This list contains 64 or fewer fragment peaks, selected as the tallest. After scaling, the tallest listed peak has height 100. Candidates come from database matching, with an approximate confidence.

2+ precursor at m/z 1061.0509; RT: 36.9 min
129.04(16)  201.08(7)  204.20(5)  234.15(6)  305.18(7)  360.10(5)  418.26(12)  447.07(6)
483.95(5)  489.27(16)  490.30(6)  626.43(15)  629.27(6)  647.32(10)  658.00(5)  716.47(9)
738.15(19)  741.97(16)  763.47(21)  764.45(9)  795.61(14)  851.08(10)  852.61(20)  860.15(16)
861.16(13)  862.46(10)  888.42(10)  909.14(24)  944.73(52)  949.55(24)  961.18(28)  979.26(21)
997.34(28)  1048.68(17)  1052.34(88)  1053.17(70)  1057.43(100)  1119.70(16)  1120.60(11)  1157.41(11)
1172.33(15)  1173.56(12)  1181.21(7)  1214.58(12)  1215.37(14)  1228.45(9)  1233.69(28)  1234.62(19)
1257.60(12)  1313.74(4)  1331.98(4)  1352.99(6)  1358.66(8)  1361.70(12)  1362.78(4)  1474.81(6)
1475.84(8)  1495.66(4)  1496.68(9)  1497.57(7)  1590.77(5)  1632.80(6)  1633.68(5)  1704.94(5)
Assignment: SLSDEDLKNAVSVHHALASK - very strong, 99%
PTMs: none | Calculated mass: 2120.0862 Da | Matched intensity: 56% | Backbone bonds with an ion: 16 of 19 | Neutral mass: 2120.087 Da
Annotated peaks: 129.04 is y1-H2O, 201.08 is b2, 234.15 is y2, 305.18 is y3, 418.26 is y4, 489.27 is y5, 490.30 is y5 M+1, 626.43 is y6, 629.27 is b6-H2O, 647.32 is b6, 738.15 is y14++, 763.47 is y7, 764.45 is y7 M+1, 795.61 is y15++, 851.08 is y16-H2O++, 852.61 is b16++, 860.15 is y16++, 862.46 is y8, 888.42 is b8, 944.73 is b18++, 949.55 is y9, 961.18 is y18++, 1048.68 is y10, 1052.34 is p-H2O++, 1119.70 is y11, 1120.60 is y11 M+1, 1233.69 is y12, 1234.62 is y12 M+1, 1358.66 is b13, 1361.70 is y13, 1362.78 is y13 M+1, 1474.81 is y14, 1495.66 is b14, 1632.80 is b15, 1633.68 is b15 M+1

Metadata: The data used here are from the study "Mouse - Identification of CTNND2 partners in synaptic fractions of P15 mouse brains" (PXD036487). The sample under study is from Mus musculus. The sample was digested using trypsin. The fragmentation method was HCD, and the measurements were made on Orbitrap Fusion. Low-resolution MS/MS; allow 0.5 m/z on fragment masses.